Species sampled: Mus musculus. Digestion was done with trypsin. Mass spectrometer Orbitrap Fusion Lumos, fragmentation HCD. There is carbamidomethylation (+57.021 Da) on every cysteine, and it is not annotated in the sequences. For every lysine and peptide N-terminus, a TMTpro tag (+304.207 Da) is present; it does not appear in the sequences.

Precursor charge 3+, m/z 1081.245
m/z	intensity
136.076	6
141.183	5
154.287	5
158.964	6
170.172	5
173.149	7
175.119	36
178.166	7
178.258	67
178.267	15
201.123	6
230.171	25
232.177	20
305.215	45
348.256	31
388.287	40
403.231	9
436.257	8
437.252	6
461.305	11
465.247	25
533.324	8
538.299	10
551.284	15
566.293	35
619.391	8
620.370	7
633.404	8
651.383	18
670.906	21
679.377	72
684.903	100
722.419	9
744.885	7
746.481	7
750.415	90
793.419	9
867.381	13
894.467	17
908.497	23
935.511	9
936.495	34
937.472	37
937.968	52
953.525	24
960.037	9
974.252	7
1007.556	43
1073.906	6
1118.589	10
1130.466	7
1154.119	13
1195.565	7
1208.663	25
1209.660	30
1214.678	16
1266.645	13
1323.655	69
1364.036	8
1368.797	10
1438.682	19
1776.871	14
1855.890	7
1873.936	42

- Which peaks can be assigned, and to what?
  - 175.12: y1+
- 403.23: y3+
- 793.42: y6+
- 894.47: y7+
- 1007.56: y8+
- 1266.65: y11+
- 1323.66: y12+
- 1438.68: y13+
- 1776.87: y16+
- 1873.94: y17+
- 937.47: y17++
- 465.25: b1+
- 566.29: b2+
- 679.38: b3+
- 750.42: b4+
- 936.50: b5+
- 1368.80: b6+
- 684.90: b6++
- 960.04: b11++
- 437.25: a1+
- 538.30: a2+
- 651.38: a3+
- 722.42: a4+
- 908.50: a5+
- 436.26: int. PPLQ
- 551.28: int. PPLQD
- 619.39: int. WK
- 136.08: imm(Y)
- 305.22: cleaved tag
- 937.97: y17++ isotope

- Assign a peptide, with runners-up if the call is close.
  CTLAWKPPLQDGGSDITNYIVER
Certainty: very strong, 99%
Other candidates: n/a

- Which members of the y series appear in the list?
  y1, y3, y6, y7, y8, y11, y12, y13, y16 and y17.

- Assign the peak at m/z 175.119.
  m/z 175.119, ion y1+, the last residue (R), charge 1+.